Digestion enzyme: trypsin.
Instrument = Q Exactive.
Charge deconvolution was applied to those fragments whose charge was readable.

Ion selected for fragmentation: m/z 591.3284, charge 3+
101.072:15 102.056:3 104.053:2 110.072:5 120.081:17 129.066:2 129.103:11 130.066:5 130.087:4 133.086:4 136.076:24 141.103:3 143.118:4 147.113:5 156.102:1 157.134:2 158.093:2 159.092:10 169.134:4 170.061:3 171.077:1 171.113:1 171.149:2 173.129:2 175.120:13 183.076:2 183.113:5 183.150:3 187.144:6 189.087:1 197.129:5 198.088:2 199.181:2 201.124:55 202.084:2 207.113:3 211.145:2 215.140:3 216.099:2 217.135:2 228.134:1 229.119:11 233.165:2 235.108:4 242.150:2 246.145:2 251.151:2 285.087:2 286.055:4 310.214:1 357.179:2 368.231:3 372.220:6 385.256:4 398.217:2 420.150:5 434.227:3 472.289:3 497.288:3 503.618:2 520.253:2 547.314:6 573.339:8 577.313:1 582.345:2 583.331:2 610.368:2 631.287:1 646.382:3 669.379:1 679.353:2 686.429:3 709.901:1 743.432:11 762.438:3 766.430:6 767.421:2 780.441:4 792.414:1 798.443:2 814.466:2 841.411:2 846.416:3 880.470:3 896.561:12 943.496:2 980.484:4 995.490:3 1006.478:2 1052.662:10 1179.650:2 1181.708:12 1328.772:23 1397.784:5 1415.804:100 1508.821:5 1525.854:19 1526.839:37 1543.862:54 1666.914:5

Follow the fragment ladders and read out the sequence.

The precursor ion at m/z 591.3284 carries charge 3+, so its neutral mass is 1770.963 Da.

Series: y; read from: C-terminus; start: water plus a proton (19.018):
y1 175.120: +156.102 = R
y3 385.256: +210.136 = a gap that could be L/I + P
y4 472.289: +87.033 = S
y5 573.339: +101.050 = T
y6 686.429: +113.090 = L/I
y8 896.561: +210.132 = a gap that could be L/I + P
y9 1052.662: +156.101 = R
y10 1181.708: +129.046 = E
y11 1328.772: +147.064 = F
y12 1415.804: +87.032 = S
y13 1543.862: +128.058 = Q
Mass difference, last y ion to MH+: 228.11 = a gap that could be D + L/I, or E + V, or M + P

b fragments, read from the N-terminus, starting with one proton (1.007):
b2 229.119: +228.112 = a gap that could be D + L/I, or E + V, or M + P
b3 357.179: +128.060 = Q

From these steps alone: {228.112}QSFER{210.132}LTS{210.136}R. L stands for leucine or isoleucine, which have the same mass.

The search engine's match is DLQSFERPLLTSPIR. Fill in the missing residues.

DL accounts for the 228.112 gap (calc. 228.111).
PL accounts for the 210.132 gap (calc. 210.137).
PI accounts for the 210.136 gap (calc. 210.137).
The peptide's calculated mass is 1770.963 Da.

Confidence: firm
Ions assigned: 101.07 (imm Q), 102.06 (imm E), 120.08 (imm F), 158.09 (y1-NH3), 171.08 (int(TS-H2O)), 175.12 (y1), 183.15 (int(PL-CO)), 187.14 (int(LT-CO)), 189.09 (int(TS)), 197.13 (int(LT-H2O)), 198.09 (int(QS-H2O)), 201.12 (a2), 207.11 (int(SF-CO)), 211.15 (int(PL)), 215.14 (int(LT)), 216.10 (int(QS)), 228.13 (y4-NH3++), 229.12 (b2), 235.11 (int(SF)), 242.15 (int(LQ)), 357.18 (b3), 368.23 (y3-NH3), 385.26 (y3), 472.29 (y4), 520.25 (int(SFER)), 573.34 (y5), 582.35 (y10-H2O++), 686.43 (y6), 896.56 (y8), 1052.66 (y9), 1181.71 (y10), 1328.77 (y11), 1397.78 (y12-H2O), 1415.80 (y12), 1525.85 (y13-H2O), 1526.84 (y13-NH3), 1543.86 (y13)